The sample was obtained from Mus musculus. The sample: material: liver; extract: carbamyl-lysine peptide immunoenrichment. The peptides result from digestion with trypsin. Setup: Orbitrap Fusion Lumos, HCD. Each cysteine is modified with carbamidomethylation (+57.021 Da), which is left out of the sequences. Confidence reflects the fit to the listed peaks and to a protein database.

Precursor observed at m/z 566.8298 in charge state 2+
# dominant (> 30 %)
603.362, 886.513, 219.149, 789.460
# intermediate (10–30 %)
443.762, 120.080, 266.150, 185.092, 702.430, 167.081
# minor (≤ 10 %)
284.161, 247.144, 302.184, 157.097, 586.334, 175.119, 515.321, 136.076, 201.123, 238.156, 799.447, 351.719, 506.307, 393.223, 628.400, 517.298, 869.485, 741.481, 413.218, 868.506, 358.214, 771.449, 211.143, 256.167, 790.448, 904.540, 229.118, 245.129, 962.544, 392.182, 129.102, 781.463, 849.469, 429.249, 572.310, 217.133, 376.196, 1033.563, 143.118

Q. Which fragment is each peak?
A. 120.080 [imm F], 157.097 [int(PS-CO)], 167.081 [int(PS-H2O)], 175.119 [y1], 185.092 [int(PS)], 211.143 [int(PL)], 217.133 [int(FP-CO)], 219.149 [a2], 245.129 [int(FP)], 247.144 [b2], 266.150 [int(PSV-H2O)], 284.161 [int(PSV)], 302.184 [y5^2], 351.719 [y6^2], 358.214 [int(PLF)], 376.196 [y3-NH3], 393.223 [y3], 413.218 [b4-H2O], 429.249 [int(PLFA)], 443.762 [y8^2], 506.307 [y4], 517.298 [y9^2], 586.334 [y5-NH3], 603.362 [y5], 702.430 [y6], 771.449 [y7-H2O], 789.460 [y7], 868.506 [y8-H2O], 869.485 [b8-H2O], 886.513 [y8]

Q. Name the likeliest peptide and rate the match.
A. VFPSVPLFAR
Match confidence: firm

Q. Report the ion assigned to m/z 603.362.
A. For m/z 603.362, the assignment is y5: the last 5 residues (PLFAR), charge 1+.